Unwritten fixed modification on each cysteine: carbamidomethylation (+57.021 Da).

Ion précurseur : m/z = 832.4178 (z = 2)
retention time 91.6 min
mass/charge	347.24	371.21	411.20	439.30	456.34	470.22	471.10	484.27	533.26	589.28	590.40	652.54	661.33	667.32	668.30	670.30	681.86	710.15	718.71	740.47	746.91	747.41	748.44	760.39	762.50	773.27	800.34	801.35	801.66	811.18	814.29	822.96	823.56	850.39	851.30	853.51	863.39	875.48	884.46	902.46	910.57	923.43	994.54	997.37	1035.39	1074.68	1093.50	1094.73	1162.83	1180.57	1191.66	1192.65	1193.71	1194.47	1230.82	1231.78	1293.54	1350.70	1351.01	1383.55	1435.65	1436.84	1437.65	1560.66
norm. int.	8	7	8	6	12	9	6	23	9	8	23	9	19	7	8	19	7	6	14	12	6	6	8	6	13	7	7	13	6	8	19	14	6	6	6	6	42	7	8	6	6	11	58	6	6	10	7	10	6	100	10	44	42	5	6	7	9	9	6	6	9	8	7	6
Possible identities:
  LAEGLWMTTAGGEISK: 99%
Modifications: none
Precursor error: -4.6 ppm
Explained intensity: 49%
Backbone bonds with an ion: 11 of 15
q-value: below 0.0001
Protein: Photosynthesis system II assembly factor Ycf48/Hcf136-like domain-containing protein (AB1Y20_020750, A0AB34K0B2)
Position in protein: 283-298
Taxon: Prymnesium parvum
Precursor neutral mass: 1662.821 Da
Order not fixed by the main ion series: L1-A2, G12-E13, I14-K16
Assigned peaks: 347.24: y3; 533.26: y5; 590.40: y6; 661.33: y7; 762.50: y8; 863.39: y9; 994.54: y10; 1180.57: y11; 1293.54: y12; 1350.70: y13; 740.47: y14(2+); 371.21: b4; 484.27: b5; 670.30: b6; 801.35: b7; 902.46: b8; 884.46: b8-H2O; 456.34: a5; 823.56: parent-H2O(2+)

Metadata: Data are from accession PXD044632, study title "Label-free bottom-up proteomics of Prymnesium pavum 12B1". Sample: Prymnesium parvum. Sample conditions: strain: 12B1; material: lyophilized cell pellet; extract: tryptic peptides (urea/SDS lysate). Digestion of the proteins employed trypsin. Mass spectrometer: Orbitrap Fusion. Fragmentation method: CID. Expect fragment mass errors of up to 0.5 m/z.